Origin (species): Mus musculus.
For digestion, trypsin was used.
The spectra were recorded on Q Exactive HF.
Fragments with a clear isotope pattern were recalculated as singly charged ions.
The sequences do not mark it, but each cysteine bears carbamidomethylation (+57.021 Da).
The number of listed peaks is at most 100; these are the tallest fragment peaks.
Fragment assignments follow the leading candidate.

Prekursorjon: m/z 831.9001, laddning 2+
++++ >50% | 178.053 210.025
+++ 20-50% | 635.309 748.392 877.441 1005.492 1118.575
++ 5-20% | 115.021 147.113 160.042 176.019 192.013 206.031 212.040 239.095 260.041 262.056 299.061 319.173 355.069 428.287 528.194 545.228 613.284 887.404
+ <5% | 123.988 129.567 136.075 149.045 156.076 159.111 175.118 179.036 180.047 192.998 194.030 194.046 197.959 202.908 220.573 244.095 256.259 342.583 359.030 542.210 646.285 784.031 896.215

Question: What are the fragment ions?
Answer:
- a2+, 159.111
- y1+, 175.118
- y3+, 319.173
- b5-NH3+, 528.194
- y6+, 635.309
- y7+, 748.392
- y8+, 877.441
- y9+, 1005.492
- y10+, 1118.575

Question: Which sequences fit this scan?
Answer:
1. VSDNELQELSTQGSR, probability 99%

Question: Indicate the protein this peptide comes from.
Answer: Clusterin (Clu, Q06890), residues 25 to 39.

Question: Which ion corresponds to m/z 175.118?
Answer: mz=175.118; ion=y1+; description=the last residue (R), charge 1+